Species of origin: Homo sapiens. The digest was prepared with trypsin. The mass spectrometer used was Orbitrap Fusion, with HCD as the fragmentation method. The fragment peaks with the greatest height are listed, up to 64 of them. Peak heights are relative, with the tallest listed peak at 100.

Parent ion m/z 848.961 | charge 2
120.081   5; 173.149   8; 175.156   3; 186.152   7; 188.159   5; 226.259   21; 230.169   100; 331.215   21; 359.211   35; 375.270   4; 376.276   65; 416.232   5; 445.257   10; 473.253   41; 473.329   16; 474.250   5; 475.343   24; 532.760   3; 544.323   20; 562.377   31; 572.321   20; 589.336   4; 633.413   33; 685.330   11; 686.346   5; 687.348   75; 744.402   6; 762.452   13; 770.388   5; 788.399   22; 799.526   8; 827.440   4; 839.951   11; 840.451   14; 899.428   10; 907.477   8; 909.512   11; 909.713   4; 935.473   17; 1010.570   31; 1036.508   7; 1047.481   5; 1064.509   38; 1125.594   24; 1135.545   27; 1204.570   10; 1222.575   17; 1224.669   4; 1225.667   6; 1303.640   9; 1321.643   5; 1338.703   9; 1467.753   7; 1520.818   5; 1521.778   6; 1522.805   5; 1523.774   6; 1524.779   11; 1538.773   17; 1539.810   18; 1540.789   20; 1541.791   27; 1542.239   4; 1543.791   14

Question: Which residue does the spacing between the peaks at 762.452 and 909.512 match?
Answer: A gap of 147.060 fits phenylalanine (F), residue mass 147.068.

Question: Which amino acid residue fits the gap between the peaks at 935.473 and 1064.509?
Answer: The residue mass of glutamate (E) is 129.043, which matches the gap of 129.036.

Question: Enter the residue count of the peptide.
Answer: It contains 11 residues.

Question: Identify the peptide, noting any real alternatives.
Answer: [+229.1629]-ENVDTFEASVK[+229.1629] (confidence 99%)

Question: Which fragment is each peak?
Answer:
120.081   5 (immonium F); 173.149   8 (unknown); 175.156   3 (unknown); 186.152   7 (unknown); 188.159   5 (unknown); 226.259   21 (unknown); 230.169   100 (whole tag); 331.215   21 (a1); 359.211   35 (b1); 375.270   4 (unknown); 376.276   65 (y1); 416.232   5 (unknown); 445.257   10 (a2); 473.253   41 (b2); 473.329   16 (unknown); 474.250   5 (unknown); 475.343   24 (y2); 532.760   3 (unknown); 544.323   20 (a3); 562.377   31 (y3); 572.321   20 (b3); 589.336   4 (unknown); 633.413   33 (y4); 685.330   11 (unknown); 686.346   5 (unknown); 687.348   75 (b4); 744.402   6 (unknown); 762.452   13 (y5); 770.388   5 (b5-H2O); 788.399   22 (b5); 799.526   8 (unknown); 827.440   4 (unknown); 839.951   11 (prec-H2O^2); 840.451   14 (prec-NH3^2); 899.428   10 (unknown); 907.477   8 (unknown); 909.512   11 (y6); 909.713   4 (unknown); 935.473   17 (b6); 1010.570   31 (y7); 1036.508   7 (a7); 1047.481   5 (b7-NH3); 1064.509   38 (b7); 1125.594   24 (y8); 1135.545   27 (b8); 1204.570   10 (b9-H2O); 1222.575   17 (b9); 1224.669   4 (y9); 1225.667   6 (y9 iso1); 1303.640   9 (b10-H2O); 1321.643   5 (b10); 1338.703   9 (y10); 1467.753   7 (unknown); 1520.818   5 (unknown); 1521.778   6 (unknown); 1522.805   5 (unknown); 1523.774   6 (unknown); 1524.779   11 (unknown); 1538.773   17 (unknown); 1539.810   18 (unknown); 1540.789   20 (unknown); 1541.791   27 (unknown); 1542.239   4 (unknown); 1543.791   14 (unknown)